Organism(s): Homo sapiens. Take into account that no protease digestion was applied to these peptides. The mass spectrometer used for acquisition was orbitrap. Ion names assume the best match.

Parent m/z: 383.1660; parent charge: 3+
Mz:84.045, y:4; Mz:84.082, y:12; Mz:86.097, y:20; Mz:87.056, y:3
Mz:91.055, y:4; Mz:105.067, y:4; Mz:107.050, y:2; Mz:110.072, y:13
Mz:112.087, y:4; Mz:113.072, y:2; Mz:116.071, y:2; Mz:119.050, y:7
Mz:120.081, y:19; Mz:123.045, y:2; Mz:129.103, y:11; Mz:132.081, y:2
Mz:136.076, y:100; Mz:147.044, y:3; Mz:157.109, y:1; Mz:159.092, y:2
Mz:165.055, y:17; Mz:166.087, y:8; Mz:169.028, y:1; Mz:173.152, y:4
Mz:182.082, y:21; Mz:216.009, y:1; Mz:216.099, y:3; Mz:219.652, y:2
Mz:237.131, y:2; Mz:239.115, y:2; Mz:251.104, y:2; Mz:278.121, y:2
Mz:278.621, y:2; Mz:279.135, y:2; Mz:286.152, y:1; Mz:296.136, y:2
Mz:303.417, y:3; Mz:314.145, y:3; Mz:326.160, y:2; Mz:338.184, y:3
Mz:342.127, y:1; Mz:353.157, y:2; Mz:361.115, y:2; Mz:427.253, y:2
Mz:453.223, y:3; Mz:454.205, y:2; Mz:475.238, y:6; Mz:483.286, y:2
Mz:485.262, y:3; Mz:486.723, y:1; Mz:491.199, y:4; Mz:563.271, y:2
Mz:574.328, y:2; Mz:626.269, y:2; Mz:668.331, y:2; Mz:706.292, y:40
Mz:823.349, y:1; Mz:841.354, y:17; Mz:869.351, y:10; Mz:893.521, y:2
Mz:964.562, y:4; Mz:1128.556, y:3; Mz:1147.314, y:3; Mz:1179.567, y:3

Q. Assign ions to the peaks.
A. {"136.076": "immonium Y", "706.292": "b6", "182.082": "y1", "110.072": "immonium H", "869.351": "b7", "491.199": "internal HTHD", "84.045": "immonium Q-NH3", "216.099": "b2", "279.135": "y2", "239.115": "internal HT", "296.136": "b5++", "353.157": "b3", "454.205": "b4"}

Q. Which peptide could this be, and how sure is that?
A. SQHTHDYPY
Conf.: 0.99

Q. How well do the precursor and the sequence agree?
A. Computed m/z 383.1650, giving +2.7 ppm error.

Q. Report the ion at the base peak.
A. Identity of m/z 136.076: immonium Y - the immonium ion of tyrosine.

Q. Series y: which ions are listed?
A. y1 and y2.